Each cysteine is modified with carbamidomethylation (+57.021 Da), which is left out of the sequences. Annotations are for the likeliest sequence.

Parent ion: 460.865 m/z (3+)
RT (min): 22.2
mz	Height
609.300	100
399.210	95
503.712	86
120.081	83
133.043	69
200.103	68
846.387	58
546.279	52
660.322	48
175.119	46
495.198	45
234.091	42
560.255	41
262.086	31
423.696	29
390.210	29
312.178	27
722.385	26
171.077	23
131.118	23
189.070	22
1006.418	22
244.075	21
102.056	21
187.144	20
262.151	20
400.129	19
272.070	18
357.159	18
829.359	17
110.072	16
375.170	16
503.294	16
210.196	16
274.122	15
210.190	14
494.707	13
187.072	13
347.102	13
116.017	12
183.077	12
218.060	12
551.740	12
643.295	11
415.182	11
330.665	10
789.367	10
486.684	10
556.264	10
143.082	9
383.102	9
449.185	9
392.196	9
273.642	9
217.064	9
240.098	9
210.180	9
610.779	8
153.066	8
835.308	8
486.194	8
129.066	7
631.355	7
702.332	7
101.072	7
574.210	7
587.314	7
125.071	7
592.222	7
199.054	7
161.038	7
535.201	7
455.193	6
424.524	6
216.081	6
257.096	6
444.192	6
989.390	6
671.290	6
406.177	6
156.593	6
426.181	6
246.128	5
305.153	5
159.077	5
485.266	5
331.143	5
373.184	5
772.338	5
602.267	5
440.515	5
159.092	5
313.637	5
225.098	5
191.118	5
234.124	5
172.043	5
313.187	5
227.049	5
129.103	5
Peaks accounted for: 175.119 is y1 +R | 312.178 is y2 +H | 156.593 is y2++ | 399.210 is y3 +S | 546.279 is y4 +F | 273.642 is y4++ | 660.322 is y5 +N | 330.665 is y5++ | 789.367 is y6 +E | 846.387 is y7 +G | 423.696 is y7++ | 1006.418 is y8 +C | 503.712 is y8++ | 560.255 is y9++ +L | 610.779 is y10++ +T | 262.086 is b2 +CT | 375.170 is b3 +L | 535.201 is b4 +C | 592.222 is b5 +G | 835.308 is b7 +EN | 643.295 is y5-NH3 | 772.338 is y6-NH3 | 829.359 is y7-NH3 | 415.182 is y7-NH3++ | 989.390 is y8-NH3 | 494.707 is y8-H2O++ | 495.198 is y8-NH3++ | 551.740 is y9-NH3++ | 602.267 is y10-NH3++ | 244.075 is b2-H2O | 357.159 is b3-H2O | 574.210 is b5-H2O | 133.043 is a1 | 234.091 is a2 | 455.193 is precursor-NH3+++ | 159.077 is int GE-CO | 187.072 is int GE | 218.060 is int CG | 225.098 is int SH | 246.128 is int LC-CO | 274.122 is int LC | 331.143 is int LCG | 347.102 is int CGE | 102.056 is imm. E | 110.072 is imm. H | 120.081 is imm. F
Peptide: CTLCGENFSHR
Match confidence: high, 99%
Calculated mass: 1379.5711 Da
Bonds covered: 10 of 10
Protein's organism: Homo sapiens
Neutral mass: 1379.573 Da
Residues whose order the peaks leave open: none

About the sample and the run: This sample is of Homo sapiens origin. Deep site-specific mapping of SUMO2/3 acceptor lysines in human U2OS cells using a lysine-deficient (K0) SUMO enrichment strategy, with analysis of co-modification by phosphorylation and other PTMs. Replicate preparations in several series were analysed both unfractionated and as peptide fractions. Proteolysis: trypsin. Fragmentation mode: HCD.